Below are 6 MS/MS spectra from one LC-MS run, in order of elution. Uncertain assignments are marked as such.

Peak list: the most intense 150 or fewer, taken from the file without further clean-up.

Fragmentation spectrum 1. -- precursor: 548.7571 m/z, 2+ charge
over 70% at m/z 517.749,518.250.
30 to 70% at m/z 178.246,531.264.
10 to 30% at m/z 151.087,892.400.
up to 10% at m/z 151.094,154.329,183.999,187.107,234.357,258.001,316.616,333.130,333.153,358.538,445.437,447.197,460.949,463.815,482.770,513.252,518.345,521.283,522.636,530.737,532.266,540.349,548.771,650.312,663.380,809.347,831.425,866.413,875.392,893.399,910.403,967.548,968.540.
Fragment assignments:
333.153: y2
447.197: y3
531.264: b5-H2O
532.266: b5-H2O isotope
650.312: b6
875.392: b8-NH3
892.400: b8
893.399: b8 isotope
Potential peptides:
* VYNTATNQW 0.90
Elemental formula: C49H69N13O16; Bond coverage: 3 of 8; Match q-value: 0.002; Precursor neutral mass: 1095.500 Da

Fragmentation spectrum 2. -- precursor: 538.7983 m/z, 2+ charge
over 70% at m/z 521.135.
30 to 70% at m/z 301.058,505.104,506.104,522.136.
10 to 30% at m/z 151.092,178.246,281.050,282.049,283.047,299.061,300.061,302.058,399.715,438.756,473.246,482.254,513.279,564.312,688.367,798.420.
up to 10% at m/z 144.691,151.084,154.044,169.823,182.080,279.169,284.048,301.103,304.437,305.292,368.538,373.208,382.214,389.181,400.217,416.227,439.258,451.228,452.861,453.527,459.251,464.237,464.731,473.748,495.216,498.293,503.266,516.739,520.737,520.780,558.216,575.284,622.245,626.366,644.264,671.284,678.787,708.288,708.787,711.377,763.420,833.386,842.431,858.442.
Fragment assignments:
279.169: y2
382.214: y6++
399.715: b7++
400.217: b7++ isotope
416.227: y3
438.756: y7++
439.258: y7++ isotope
451.228: b4
473.246: b8++
473.748: b8++ isotope
513.279: y4
564.312: b5
626.366: y5
763.420: y6
798.420: b7
Potential peptides:
* AEIHLPHFI 0.99
Elemental formula: C52H77N13O12; Bond coverage: 7 of 8; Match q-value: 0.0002; Protein match: Caspase recruitment domain-containing protein 8 (CARD8, Q9Y2G2); Taxon: Homo sapiens; Precursor neutral mass: 1075.582 Da

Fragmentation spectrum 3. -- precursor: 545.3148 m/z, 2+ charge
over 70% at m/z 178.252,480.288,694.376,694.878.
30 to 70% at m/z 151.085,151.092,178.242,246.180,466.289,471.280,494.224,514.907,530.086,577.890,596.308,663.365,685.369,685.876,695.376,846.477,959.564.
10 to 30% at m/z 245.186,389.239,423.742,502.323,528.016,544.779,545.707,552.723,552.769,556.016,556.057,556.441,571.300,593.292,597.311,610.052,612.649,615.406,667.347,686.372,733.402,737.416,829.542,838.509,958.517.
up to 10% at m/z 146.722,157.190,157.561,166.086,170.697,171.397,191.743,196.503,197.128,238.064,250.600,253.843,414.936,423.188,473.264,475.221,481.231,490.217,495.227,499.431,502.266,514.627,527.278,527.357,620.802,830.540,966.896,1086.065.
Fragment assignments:
389.239: y3
471.280: y8-NH3++
475.221: b4
502.323: y4
615.406: y5
829.542: y7
830.540: y7 isotope
958.517: b8
Potential peptides:
* METLILKEL 0.90
Elemental formula: C49H88N10O15S; Bond coverage: 5 of 8; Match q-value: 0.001; Protein match: G2/mitotic-specific cyclin-B2 (CCNB2, O95067); Taxon: Homo sapiens; Precursor neutral mass: 1088.615 Da

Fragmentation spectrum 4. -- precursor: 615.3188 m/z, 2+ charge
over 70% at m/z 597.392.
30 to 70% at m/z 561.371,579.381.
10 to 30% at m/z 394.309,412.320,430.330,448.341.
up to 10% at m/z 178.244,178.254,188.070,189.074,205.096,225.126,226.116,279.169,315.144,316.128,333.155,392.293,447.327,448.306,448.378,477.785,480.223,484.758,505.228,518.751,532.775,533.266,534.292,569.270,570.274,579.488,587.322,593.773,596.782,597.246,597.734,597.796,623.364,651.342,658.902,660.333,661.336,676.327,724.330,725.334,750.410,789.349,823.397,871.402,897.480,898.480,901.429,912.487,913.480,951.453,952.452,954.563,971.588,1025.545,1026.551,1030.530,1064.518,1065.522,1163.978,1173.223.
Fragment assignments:
205.096: y1
315.144: y2-H2O
316.128: y2-NH3
333.155: y2
480.223: y3
651.342: b6
750.410: b7
897.480: b8
898.480: b8 isotope
1025.545: b9
1026.551: b9 isotope
Potential peptides:
* AEILSHVFQW 0.60
Precursor neutral mass: 1228.623 Da

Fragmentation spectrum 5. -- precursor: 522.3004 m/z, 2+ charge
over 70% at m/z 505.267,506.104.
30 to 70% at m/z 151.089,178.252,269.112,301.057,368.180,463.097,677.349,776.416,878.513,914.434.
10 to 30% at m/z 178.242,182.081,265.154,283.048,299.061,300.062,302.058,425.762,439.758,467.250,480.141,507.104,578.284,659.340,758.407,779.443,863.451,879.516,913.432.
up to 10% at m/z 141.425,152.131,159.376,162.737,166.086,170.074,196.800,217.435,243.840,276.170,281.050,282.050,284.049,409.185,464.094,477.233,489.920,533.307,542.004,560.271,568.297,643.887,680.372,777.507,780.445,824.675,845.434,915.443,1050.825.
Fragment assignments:
166.086: y1
265.154: y2
276.170: b2
439.758: b8++
533.307: b5
680.372: b6
779.443: b7
780.445: b7 isotope
878.513: b8
879.516: b8 isotope
Potential peptides:
* FKGSIFVVF 0.90
Elemental formula: C54H78N10O11; Bond coverage: 5 of 8; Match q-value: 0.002; Protein match: Lupus La protein (SSB, P05455); Taxon: Homo sapiens; Precursor neutral mass: 1042.586 Da
Further peaks fit a co-eluting peptide: TFDLTVVSY, charge 2, m/z 522.77; its peaks: y1 182.081, y2 269.112, y3 368.180, y4 467.250, b4 477.233, y5 568.297, b5 578.284, b6 677.349, b7 776.416, b8 863.451

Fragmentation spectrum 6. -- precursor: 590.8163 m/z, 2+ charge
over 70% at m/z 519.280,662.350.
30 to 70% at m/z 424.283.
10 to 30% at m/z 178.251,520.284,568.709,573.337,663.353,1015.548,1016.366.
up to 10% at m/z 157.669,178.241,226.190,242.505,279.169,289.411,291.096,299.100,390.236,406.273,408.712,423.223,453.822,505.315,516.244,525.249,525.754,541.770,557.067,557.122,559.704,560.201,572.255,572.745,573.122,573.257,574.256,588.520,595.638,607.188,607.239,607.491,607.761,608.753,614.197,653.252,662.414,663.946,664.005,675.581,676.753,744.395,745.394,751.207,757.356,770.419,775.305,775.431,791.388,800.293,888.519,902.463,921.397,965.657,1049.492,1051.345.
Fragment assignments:
279.169: y2
390.236: b3
519.280: b4
520.284: b4 isotope
662.350: y6
663.353: y6 isotope
744.395: b6
745.394: b6 isotope
791.388: y7
902.463: b8
1015.548: b9
Potential peptides:
* LYLEPQGTLF 0.99
Elemental formula: C57H85N11O16; Bond coverage: 5 of 9; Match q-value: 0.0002; Protein match: Serine/threonine-protein kinase N2 (PKN2, Q16513); Taxon: Homo sapiens; Precursor neutral mass: 1179.618 Da

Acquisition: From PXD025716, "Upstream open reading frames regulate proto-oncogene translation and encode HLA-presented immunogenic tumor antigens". Sample: Homo sapiens. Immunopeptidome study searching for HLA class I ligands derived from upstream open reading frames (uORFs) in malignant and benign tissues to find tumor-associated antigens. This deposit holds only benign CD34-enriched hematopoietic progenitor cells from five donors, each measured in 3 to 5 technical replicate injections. Keep in mind that nobody digested this sample with a protease before measuring it. Fragmentation type: CID.